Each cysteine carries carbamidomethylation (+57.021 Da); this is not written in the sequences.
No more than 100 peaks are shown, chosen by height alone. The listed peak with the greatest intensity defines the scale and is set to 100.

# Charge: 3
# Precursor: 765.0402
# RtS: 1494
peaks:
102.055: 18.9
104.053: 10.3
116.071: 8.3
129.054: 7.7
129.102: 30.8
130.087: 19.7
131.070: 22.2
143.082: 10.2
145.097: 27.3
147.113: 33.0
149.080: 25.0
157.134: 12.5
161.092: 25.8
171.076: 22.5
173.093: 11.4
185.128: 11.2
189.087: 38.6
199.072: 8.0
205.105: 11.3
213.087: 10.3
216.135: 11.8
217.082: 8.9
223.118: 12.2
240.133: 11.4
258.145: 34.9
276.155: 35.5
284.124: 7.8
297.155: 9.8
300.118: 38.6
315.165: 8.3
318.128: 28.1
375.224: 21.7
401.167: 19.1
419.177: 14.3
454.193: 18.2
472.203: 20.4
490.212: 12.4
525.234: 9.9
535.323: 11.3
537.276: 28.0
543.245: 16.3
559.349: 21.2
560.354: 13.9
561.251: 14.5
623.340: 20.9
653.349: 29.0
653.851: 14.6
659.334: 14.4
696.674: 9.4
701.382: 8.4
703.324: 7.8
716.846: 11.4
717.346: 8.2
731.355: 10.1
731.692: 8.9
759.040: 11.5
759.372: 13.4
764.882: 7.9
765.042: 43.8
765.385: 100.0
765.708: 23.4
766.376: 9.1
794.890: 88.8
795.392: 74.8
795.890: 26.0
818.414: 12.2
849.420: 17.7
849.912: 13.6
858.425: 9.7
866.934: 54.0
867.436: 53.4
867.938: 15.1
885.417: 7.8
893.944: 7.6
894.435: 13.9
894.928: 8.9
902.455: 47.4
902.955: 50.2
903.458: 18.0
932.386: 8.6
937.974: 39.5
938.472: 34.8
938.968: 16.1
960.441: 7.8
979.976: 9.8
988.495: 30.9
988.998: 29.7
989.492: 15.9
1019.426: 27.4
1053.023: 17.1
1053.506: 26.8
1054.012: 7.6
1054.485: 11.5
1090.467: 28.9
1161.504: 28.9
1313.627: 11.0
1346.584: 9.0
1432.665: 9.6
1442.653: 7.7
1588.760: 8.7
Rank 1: TSETAAKGVNTGGREPNTM(ox)VEK
Match confidence: moderate
Also possible: TSETAAKGVNTGGREP(ox)NTMVEK (very weak)
Positional isomers that this scan does not fully resolve.
Source protein: Transport and Golgi organization protein 1 homolog (MIA3, Q5JRA6)
Position in protein: 791-812
Protein's organism: Homo sapiens
Fragment matches for the first candidate: 866.934 (y16^2) | 867.436 (y16^2 iso1) | 902.955 (y17^2 iso1) | 902.455 (y17^2) | 765.042 (precursor^3) | 937.974 (y18^2) | 189.087 (b2) | 300.118 (b3-H2O) | 276.155 (y2) | 258.145 (y2-H2O) | 938.472 (y18^2 iso1) | 147.113 (y1) | 988.495 (y19^2) | 129.102 (y1-H2O) | 988.998 (y19^2 iso1) | 318.128 (b3) | 145.097 (internal-TA-CO) | 161.092 (a2) | 171.076 (b2-H2O) | 375.224 (y3) | 472.203 (b5-H2O) | 130.087 (y1-NH3) | 401.167 (b4-H2O) | 102.055 (imm E) | 903.458 (y17^2 iso2) | 1053.023 (y20^2) | 543.245 (b6-H2O) | 938.968 (y18^2 iso2) | 989.492 (y19^2 iso2) | 867.938 (y16^2 iso2) | 561.251 (b6) | 659.334 (y19^3) | 419.177 (b4) | 759.372 (precursor-H2O^3 iso1) | 490.212 (b5) | 759.040 (precursor-H2O^3) | 173.093 (internal-TA) | 104.053 (imm M) | 143.082 (internal-AA) | 731.355 (y21^3) | 297.155 (internal-VNT-H2O) | 979.976 (y19-NH3^2) | 858.425 (y16-NH3^2) | 217.082 (internal-SE) | 731.692 (y21^3 iso1) | 315.165 (internal-VNT) | 199.072 (internal-SE-H2O) | 893.944 (y17-NH3^2)

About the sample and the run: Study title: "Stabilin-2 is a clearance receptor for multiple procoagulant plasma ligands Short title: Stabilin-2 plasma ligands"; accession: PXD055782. The sample was obtained from Homo sapiens. The study looks for plasma proteins cleared by the receptor stabilin-2, whose damaging variants are linked to venous thrombosis. Cells stably expressing stabilin-2 fused to TurboID were incubated with human plasma and biotin. Biotinylated proteins from endocytic vesicles were purified on streptavidin and identified by mass spectrometry to find stabilin-2 specific ligands. Enzyme used for proteolysis: trypsin. Note that the data were acquired on Q Exactive with HCD fragmentation.